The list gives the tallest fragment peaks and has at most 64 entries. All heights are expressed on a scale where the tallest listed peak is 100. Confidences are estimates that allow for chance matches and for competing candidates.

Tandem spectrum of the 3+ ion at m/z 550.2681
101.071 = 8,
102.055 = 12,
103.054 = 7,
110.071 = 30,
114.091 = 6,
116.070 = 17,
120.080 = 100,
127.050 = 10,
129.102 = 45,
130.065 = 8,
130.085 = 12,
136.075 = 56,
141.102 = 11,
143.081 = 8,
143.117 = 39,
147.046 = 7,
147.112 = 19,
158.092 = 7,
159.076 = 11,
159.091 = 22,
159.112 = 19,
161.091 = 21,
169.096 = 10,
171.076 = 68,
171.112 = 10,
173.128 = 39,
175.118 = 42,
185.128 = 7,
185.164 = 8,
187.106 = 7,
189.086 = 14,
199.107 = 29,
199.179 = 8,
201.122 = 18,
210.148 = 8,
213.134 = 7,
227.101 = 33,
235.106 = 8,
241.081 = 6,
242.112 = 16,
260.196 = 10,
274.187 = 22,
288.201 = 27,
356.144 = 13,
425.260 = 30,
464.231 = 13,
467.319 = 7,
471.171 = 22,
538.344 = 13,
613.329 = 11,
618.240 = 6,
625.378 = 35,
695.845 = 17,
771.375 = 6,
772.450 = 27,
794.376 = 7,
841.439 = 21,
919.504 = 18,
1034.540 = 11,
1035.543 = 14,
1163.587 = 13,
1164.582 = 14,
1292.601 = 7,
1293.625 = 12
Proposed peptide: TSAPEEDFFSIHIR
Confidence: 99%
Also possible: n/a
Modified residues: none; Theoretical neutral mass: 1647.7893 Da; Error: -4.1 ppm; Peptide ends: one end was not made by the enzyme; Order taken from the database: T1-S2, A3-E5
Annotated peaks:
m/z 120.080: Imm-F
m/z 171.076: b2-H2O+
m/z 175.118: y1+
m/z 173.128: internal SI-CO
m/z 625.378: y5+
m/z 227.101: internal PE
m/z 425.260: y3+
m/z 110.071: Imm-H
m/z 199.107: internal PE-CO
m/z 288.201: y2+
m/z 772.450: y6+
m/z 471.171: internal PEED
m/z 161.091: a2+
m/z 919.504: y7+
m/z 201.122: internal SI
m/z 242.112: b3-H2O+
m/z 189.086: b2+
m/z 1035.543: y8+ iso1
m/z 1164.582: y9+ iso1
m/z 1163.587: y9+
m/z 538.344: y4+
m/z 356.144: internal PEE
m/z 102.055: Imm-E
m/z 141.102: internal AP-CO
m/z 159.076: internal SA
m/z 1034.540: y8+
m/z 169.096: internal AP
m/z 235.106: internal FS
m/z 158.092: y1-NH3+
m/z 213.134: y3++
m/z 618.240: internal PEEDF

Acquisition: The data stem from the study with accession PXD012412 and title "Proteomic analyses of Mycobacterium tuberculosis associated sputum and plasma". Organisms in this study: Mycobacterium tuberculosis and Homo sapiens. Experimental condition: extract: FASP tryptic digest. The digestion used trypsin. Measured on Q Exactive (HCD).